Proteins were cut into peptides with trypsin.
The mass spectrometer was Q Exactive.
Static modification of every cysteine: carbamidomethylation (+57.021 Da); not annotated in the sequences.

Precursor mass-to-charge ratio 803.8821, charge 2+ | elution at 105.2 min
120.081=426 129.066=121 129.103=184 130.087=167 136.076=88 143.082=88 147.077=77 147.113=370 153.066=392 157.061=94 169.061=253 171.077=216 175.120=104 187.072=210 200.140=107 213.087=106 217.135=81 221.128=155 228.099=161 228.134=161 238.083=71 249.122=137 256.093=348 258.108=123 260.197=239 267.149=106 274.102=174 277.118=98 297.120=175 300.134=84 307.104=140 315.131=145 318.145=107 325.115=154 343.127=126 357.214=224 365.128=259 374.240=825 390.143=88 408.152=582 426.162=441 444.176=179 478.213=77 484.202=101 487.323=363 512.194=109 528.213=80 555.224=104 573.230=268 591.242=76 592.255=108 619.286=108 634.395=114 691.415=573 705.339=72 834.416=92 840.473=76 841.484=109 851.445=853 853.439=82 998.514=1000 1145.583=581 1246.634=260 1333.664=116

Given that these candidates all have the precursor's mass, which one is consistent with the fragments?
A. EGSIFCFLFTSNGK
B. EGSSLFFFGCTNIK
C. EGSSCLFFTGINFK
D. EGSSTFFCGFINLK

D

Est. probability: 99%
Fragment matches:
- 147.113: y1
- 260.197: y2
- 374.240: y3
- 487.323: y4
- 634.395: y5
- 691.415: y6
- 851.445: y7
- 998.514: y8
- 1145.583: y9
- 1246.634: y10
- 1333.664: y11
- 187.072: b2
- 274.102: b3
- 129.103: y1-H2O
- 130.087: y1-NH3
- 357.214: y3-NH3
- 834.416: y7-NH3
- 169.061: b2-H2O
- 256.093: b3-H2O
- 343.127: b4-H2O
- 444.176: b5-H2O
- 591.242: b6-H2O
- 200.140: internal IN-CO
- 221.128: internal TF-CO
- 228.134: internal IN
- 249.122: internal TF
- 365.128: internal FCG
- 478.213: internal CGFI
- 512.194: internal FFCG
- 120.081: imm. F